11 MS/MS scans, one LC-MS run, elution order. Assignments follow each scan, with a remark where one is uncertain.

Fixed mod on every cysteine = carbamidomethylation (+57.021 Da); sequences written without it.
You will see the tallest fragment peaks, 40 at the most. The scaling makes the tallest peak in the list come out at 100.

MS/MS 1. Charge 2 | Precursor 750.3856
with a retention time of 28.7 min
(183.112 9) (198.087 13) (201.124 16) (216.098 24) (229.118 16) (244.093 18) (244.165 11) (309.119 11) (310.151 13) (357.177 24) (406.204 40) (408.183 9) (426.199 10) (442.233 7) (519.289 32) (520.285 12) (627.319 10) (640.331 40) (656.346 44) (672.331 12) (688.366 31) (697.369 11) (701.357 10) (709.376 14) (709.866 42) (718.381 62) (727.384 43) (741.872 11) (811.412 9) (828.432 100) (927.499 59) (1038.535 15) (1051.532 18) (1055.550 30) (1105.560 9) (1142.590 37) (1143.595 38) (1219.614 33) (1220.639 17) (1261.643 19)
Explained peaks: y4 at 406.204; y5 at 519.289; y6 at 656.346; y7 at 727.384; y8 at 828.432; y9 at 927.499; y10 at 1055.550; y11 at 1142.590; b2 at 229.118; b3 at 357.177; y7-H2O at 709.376; y8-NH3 at 811.412; y10-NH3 at 1038.535; y12-NH3^2 at 627.319; b4-H2O at 426.199; b12-H2O at 1219.614; a2 at 201.124; internal-QS-H2O at 198.087; internal-QS at 216.098; internal-DQ at 244.093; internal-TAH at 310.151; y11 M+1 at 1143.595
Best match: LDQSQVTAHLSGSR at M+1, probability 99%
Calculated mass: 1497.7536 Da; Taxon: Leishmania mexicana

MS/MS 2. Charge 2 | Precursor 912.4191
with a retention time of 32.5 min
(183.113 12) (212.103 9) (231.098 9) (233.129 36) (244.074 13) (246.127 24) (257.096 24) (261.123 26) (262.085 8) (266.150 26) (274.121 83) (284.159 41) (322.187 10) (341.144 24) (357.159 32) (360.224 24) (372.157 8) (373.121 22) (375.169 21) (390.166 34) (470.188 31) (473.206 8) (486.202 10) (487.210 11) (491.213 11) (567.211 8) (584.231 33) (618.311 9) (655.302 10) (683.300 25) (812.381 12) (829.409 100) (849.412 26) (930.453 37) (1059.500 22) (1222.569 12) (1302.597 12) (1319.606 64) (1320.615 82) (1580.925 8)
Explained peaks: y3 at 360.224; y5 at 618.311; y7 at 829.409; y8 at 930.453; y9 at 1059.500; y10 at 1222.569; y11 at 1319.606; b2 at 274.121; b3 at 375.169; y7-NH3 at 812.381; y11-NH3 at 1302.597; b3-H2O at 357.159; b4-H2O at 486.202; a2 at 246.127; internal-PN at 212.103; internal-TE at 231.098; internal-PY-CO at 233.129; internal-CT-H2O at 244.074; internal-PY at 261.123; internal-CT at 262.085; internal-PNE at 341.144; internal-EPY-H2O at 372.157; internal-EPY at 390.166; internal-PNEE at 470.188; internal-TEPY at 491.213; internal-PNEEN at 584.231; internal-PNEENV at 683.300; y11 M+1 at 1320.615
Best match: ICTEPYETPNEENVK at M+1, probability 99%
Calculated mass: 1821.8091 Da; Taxon: Leishmania mexicana

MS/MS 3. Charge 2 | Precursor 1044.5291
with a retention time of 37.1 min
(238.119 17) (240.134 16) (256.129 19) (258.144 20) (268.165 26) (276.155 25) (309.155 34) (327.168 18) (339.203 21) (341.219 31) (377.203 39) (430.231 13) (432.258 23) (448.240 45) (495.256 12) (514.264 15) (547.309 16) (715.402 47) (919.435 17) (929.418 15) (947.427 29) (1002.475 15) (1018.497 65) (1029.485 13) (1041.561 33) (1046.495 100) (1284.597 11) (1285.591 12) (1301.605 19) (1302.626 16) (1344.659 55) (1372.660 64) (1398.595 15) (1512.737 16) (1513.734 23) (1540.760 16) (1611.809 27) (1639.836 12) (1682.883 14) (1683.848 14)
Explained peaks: y2 at 276.155; y3 at 377.203; y4 at 448.240; y5 at 547.309; y7 at 715.402; y11 at 1041.561; b4 at 514.264; b8 at 947.427; b9 at 1046.495; b12 at 1301.605; b13 at 1372.660; b15 at 1540.760; b16 at 1639.836; y2-H2O at 258.144; y4-H2O at 430.231; b8-H2O at 929.418; b12-NH3 at 1284.597; a8 at 919.435; a9 at 1018.497; a13 at 1344.659; a16 at 1611.809; internal-PAS-H2O at 238.119; internal-APA at 240.134; internal-PAS at 256.129; internal-VPA at 268.165; internal-PASA at 327.168; internal-APAV at 339.203; internal-PASAPA at 495.256; b12-NH3 M+1 at 1285.591
Best match: RDLEMSNTVPASAPAVATEK at M+1, probability 90%
Calculated mass: 2086.0365 Da; Taxon: Leishmania mexicana

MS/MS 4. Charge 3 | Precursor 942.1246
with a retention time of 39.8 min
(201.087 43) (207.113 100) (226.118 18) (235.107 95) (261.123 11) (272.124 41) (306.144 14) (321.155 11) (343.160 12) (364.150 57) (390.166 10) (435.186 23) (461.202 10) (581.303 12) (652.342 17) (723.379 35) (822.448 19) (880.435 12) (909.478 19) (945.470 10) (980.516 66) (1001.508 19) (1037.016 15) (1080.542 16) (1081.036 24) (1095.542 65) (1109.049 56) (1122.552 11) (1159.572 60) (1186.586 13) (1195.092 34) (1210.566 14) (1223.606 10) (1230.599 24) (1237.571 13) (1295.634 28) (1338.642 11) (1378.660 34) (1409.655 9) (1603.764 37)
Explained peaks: y5 at 581.303; y6 at 652.342; y7 at 723.379; y8 at 822.448; y9 at 909.478; y10 at 980.516; y11 at 1095.542; y12 at 1210.566; y14 at 1378.660; y16 at 1603.764; y17^2 at 880.435; y19^2 at 1001.508; y20^2 at 1037.016; y21^2 at 1080.542; y22^2 at 1109.049; y23^2 at 1159.572; y24^2 at 1195.092; y25^2 at 1230.599; b2 at 235.107; b3 at 364.150; b4 at 435.186; y2-NH3 at 321.155; y24-NH3^2 at 1186.586; a2 at 207.113; internal-AE at 201.087; internal-PQ at 226.118; internal-AEA at 272.124; internal-AAY at 306.144; internal-AEAA at 343.160; y21^2 M+1 at 1081.036
Best match: YAEAATGSAIERPQPADDASVAATAAYR at M+1, probability 99%
Calculated mass: 2822.3471 Da; Taxon: Leishmania mexicana

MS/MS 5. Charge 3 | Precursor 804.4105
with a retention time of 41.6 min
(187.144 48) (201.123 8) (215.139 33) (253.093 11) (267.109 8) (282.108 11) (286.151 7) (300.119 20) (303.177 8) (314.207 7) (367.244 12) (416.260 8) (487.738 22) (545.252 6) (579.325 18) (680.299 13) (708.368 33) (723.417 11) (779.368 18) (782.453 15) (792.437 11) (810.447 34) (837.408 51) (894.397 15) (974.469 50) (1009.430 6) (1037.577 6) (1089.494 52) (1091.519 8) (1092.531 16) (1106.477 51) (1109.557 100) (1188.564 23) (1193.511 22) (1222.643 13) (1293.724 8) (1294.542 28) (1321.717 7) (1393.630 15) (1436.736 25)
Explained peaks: y2 at 303.177; y3 at 416.260; y4 at 579.325; y5 at 708.368; y6 at 837.408; y7 at 974.469; y7^2 at 487.738; y8 at 1089.494; y8^2 at 545.252; y9 at 1188.564; b3 at 367.244; b7 at 723.417; b8 at 810.447; b11 at 1109.557; b12 at 1222.643; b13 at 1321.717; b14 at 1436.736; y2-NH3 at 286.151; b8-H2O at 792.437; b11-NH3 at 1092.531; a8 at 782.453; a13 at 1293.724; internal-DH at 253.093; internal-HE at 267.109; internal-PSD-H2O at 282.108; internal-PSD at 300.119
Best match: RPLPTGTSPSDIVDHEEYIQR at M+1, probability 99%
Calculated mass: 2409.1925 Da; Taxon: Leishmania mexicana

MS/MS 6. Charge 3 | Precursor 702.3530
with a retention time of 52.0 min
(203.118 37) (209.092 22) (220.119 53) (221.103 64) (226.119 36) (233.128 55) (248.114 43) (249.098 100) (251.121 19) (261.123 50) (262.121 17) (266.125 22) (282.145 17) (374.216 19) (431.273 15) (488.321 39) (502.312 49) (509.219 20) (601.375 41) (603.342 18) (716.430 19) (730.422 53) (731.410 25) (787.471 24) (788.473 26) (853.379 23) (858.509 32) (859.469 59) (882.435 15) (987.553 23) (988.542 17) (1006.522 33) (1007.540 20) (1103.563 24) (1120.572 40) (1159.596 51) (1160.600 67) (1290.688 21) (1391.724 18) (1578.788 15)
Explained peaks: y3 at 431.273; y4 at 502.312; y5 at 601.375; y6 at 730.422; y7 at 859.469; y8 at 1006.522; y9 at 1120.572; y11 at 1290.688; y12 at 1391.724; b2 at 266.125; y9-NH3 at 1103.563; b2-H2O at 248.114; b2-NH3 at 249.098; b4-NH3 at 509.219; b7-NH3 at 853.379; internal-PY-CO at 233.128; internal-PY at 261.123; internal-NF at 262.121
Best match: QHPYWTGINFEEVAQRK at M+2, probability 99%
Calculated mass: 2102.0334 Da; Taxon: Leishmania mexicana

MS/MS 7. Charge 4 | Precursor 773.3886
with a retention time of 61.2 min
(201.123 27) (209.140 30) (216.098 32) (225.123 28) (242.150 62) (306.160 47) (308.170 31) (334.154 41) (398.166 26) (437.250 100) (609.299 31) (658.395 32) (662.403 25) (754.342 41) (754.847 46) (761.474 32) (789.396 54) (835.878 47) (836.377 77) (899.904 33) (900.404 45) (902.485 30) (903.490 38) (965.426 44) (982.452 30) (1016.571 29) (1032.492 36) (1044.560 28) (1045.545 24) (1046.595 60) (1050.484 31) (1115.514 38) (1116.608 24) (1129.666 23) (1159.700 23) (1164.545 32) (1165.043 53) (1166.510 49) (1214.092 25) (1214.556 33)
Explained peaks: y3 at 437.250; y5 at 609.299; y9 at 1166.510; y12^2 at 754.342; y13^2 at 835.878; y14^2 at 899.904; y15^2 at 965.426; y17^2 at 1050.484; y19^2 at 1164.545; y20^2 at 1214.092; b2 at 242.150; b6 at 662.403; b7 at 761.474; b10 at 1046.595; b11 at 1159.700; b2-NH3 at 225.123; internal-GLH at 308.170; y12^2 M+1 at 754.847; y13^2 M+1 at 836.377; y14^2 M+1 at 900.404; y19^2 M+1 at 1165.043
Best match: LQLGLHVVEGIMQYGQRPCYHGDYVR at M+2, probability 90%
Calculated mass: 3087.5171 Da; Taxon: Leishmania mexicana

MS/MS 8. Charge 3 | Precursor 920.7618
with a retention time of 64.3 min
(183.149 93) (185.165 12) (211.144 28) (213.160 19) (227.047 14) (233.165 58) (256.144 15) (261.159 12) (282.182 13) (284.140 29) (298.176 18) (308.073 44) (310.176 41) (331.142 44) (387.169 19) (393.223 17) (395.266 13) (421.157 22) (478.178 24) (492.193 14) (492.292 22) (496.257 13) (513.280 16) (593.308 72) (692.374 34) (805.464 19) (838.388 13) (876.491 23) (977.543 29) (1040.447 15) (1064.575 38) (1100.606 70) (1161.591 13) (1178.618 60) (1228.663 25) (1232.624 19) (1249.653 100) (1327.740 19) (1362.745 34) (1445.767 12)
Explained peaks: y2 at 310.176; y3 at 496.257; y4 at 593.308; y6 at 838.388; y8 at 1040.447; b2 at 261.159; a2 at 233.165
Best match: FIPISGWQGDNM(ox)IDKSDNMPWYK at M+2, probability 80%

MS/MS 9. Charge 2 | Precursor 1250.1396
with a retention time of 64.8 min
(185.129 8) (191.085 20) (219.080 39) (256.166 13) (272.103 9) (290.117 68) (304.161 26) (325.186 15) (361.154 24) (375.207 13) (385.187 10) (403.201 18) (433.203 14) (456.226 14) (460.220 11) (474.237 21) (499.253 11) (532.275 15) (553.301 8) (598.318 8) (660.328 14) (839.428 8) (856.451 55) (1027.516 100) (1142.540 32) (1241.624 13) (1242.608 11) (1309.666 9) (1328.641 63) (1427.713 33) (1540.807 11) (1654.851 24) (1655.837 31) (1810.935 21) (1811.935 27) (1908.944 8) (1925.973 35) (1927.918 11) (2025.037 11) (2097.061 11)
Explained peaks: y2 at 304.161; y3 at 433.203; y4 at 532.275; y5 at 660.328; y7 at 856.451; y9 at 1027.516; y10 at 1142.540; y11 at 1241.624; y12 at 1328.641; y13 at 1427.713; y14 at 1540.807; y15 at 1654.851; y17 at 1810.935; y18 at 1925.973; y19 at 2025.037; b2 at 219.080; b3 at 290.117; b4 at 403.201; b5 at 474.237; y7-NH3 at 839.428; y18-NH3 at 1908.944; b3-H2O at 272.103; b4-H2O at 385.187; b5-H2O at 456.226; a2 at 191.085; a4 at 375.207; internal-AI at 185.129; internal-AIA at 256.166; internal-PVQ at 325.186; internal-PVQVE at 553.301; y17 M+1 at 1811.935
Best match: SMAIAVN(deam)GVNLVSVDGNPVQVEER at M+1, probability 80%; alternatively SMAIAVNGVN(deam)LVSVDGNPVQVEER at M+1, probability 5%
Taxon: Leishmania mexicana

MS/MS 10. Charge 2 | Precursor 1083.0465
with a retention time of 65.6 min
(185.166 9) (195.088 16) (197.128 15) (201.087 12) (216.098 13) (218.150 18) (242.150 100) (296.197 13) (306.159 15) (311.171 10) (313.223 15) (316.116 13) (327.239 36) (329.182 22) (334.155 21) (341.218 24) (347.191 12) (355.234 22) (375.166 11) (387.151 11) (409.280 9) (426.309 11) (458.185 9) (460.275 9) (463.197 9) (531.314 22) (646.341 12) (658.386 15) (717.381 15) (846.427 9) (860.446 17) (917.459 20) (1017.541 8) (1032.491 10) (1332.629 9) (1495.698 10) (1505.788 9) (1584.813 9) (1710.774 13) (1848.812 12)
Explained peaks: y2 at 218.150; y3 at 347.191; y4 at 460.275; y5 at 531.314; y6 at 646.341; y7 at 717.381; y8 at 846.427; y9 at 917.459; b3 at 242.150; b4 at 355.234; y3-H2O at 329.182; a4 at 327.239; internal-EA at 201.087; internal-SQ at 216.098; internal-DEA at 316.116; internal-GALV at 341.218; internal-AEAD at 387.151
Best match: LGALVSQYDEAVAEADAIEAK at M+2, probability 70%; alternatively LGALVSQ(deam)YDEAVAEADAIEAK at M+1, probability 25%
Deamidation and a 13C precursor both add about 1 Da.
Taxon: Leishmania mexicana

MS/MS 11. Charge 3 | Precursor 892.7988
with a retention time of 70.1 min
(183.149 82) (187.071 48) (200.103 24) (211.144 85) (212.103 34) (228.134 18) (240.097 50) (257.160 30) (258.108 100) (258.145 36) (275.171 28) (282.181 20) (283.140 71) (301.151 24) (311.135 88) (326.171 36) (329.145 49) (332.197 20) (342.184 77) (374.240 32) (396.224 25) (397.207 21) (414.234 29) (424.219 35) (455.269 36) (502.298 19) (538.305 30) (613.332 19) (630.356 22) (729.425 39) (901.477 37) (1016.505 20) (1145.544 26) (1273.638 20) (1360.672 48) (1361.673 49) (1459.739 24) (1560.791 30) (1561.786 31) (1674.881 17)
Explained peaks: y2 at 275.171; y3 at 374.240; y4 at 502.298; y5 at 630.356; y6 at 729.425; y8 at 901.477; y9 at 1016.505; y10 at 1145.544; y11 at 1273.638; y12 at 1360.672; y13 at 1459.739; y14 at 1560.791; b2 at 187.071; b3 at 258.108; b4 at 329.145; y2-H2O at 257.160; y2-NH3 at 258.145; y5-NH3 at 613.332; b3-H2O at 240.097; b4-H2O at 311.135; b5-H2O at 424.219; a4 at 301.151; internal-PI-CO at 183.149; internal-GAA at 200.103; internal-PI at 211.144; internal-VQ at 228.134; internal-API at 282.181; internal-ALF at 332.197; internal-PIM at 342.184; internal-PIML at 455.269; y12 M+1 at 1361.673; y14 M+1 at 1561.786
Best match: EGAALFAPIMLTVSKEDGDVQQVQK at M+2, probability 99%
Calculated mass: 2673.3684 Da

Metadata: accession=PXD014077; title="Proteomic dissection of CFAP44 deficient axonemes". Species: Leishmania mexicana MHOM/GT/2001/U1103. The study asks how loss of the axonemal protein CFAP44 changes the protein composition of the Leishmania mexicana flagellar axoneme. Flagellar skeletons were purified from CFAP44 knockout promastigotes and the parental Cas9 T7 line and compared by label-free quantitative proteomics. Experimental condition: strain: MHOM/GT/2001/U1103 Cas9 T7; material: flagellar skeletons (axonemes) of promastigotes; genotype: parental (Cas9 T7); extract: detergent- and salt-insoluble flagellar skeleton fraction. The protein sample was treated with trypsin for digestion. MS2 spectra: HCD, acquired on Q Exactive.